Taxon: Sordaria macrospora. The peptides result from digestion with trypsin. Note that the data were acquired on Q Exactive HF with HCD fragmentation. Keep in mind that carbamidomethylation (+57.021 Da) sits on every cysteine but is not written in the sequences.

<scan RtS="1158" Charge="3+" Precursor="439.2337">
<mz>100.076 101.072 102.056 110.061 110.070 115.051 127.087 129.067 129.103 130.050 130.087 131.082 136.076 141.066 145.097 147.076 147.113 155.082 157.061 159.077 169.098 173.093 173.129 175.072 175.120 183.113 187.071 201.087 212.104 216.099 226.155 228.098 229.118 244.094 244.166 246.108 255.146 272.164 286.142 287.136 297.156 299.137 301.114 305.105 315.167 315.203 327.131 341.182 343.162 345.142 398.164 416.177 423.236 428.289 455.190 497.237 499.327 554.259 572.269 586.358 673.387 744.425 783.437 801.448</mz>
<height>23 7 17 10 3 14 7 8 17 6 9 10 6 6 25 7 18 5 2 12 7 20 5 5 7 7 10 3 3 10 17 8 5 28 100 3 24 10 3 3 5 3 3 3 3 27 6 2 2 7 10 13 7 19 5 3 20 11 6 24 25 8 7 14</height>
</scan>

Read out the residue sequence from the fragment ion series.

Precursor m/z = 439.2337, charge = 3+, neutral mass = 1314.679 Da.

y ladder, starting at 19.018 for water plus a proton, read from the C-terminus:
y1 147.113: +128.095 = K
y2 244.166: +97.053 = P
y3 315.203: +71.037 = A
y4 428.289: +113.086 = L/I
y5 499.327: +71.038 = A
y6 586.358: +87.031 = S
y7 673.387: +87.029 = S
y8 744.425: +71.038 = A
y9 801.448: +57.023 = G
Last y ion to MH+: 514.24 = unidentified residues

b fragments, read from the N-terminus, starting with one proton (1.007):
b2 173.093: +172.086 = a gap that may be A + T (this step gives no order)
b(n) 287.136: +114.043 = a mass that would fit N, or G + G
b(n) 416.177: +129.041 = E
b(n) 572.269: +156.092 = a gap that may be R, or G + V (this step gives no order)

b 416.177 plus y 801.448 differs from the neutral mass plus two protons by 99.07 = V

Combined: [172.086 Da][114.043 Da]EVGASSALAPK. These steps give only the mass of each gap. Leu and Ile weigh the same, so both are written L.

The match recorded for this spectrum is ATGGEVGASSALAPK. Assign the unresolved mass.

172.086 Da is AT, whose residues add up to 172.085.
114.043 Da is GG, whose residues add up to 114.043.
Peptide mass: 1314.678 Da (calculated).

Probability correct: 0.99
Interpreted peaks: internal GA-CO = 101.072, Imm-E = 102.056, internal GG = 115.051, internal GA = 129.067, y1-H2O = 129.103, y1-NH3 = 130.087, internal TG-CO = 131.082, internal TG-H2O = 141.066, a2 = 145.097, internal SS-CO = 147.076, y1 = 147.113, b2-H2O = 155.082, internal SS-H2O = 157.061, internal TG = 159.077, internal AP = 169.098, b2 = 173.093, internal SS = 175.072, internal GE = 187.071, b3-H2O = 212.104, internal TGG = 216.099, y2-H2O = 226.155, internal ASS-H2O = 228.098, internal EV = 229.118, internal GGE = 244.094, y2 = 244.166, internal ASS = 246.108, internal GEV = 286.142, b4 = 287.136, internal VGAS = 315.167, y3 = 315.203, internal GGEV = 343.162, internal TGGE = 345.142, b5-H2O = 398.164, b5 = 416.177, y4 = 428.289, b6-H2O = 497.237, y5 = 499.327, b7-H2O = 554.259, b7 = 572.269, y6 = 586.358, y7 = 673.387, y8 = 744.425, y9-H2O = 783.437, y9 = 801.448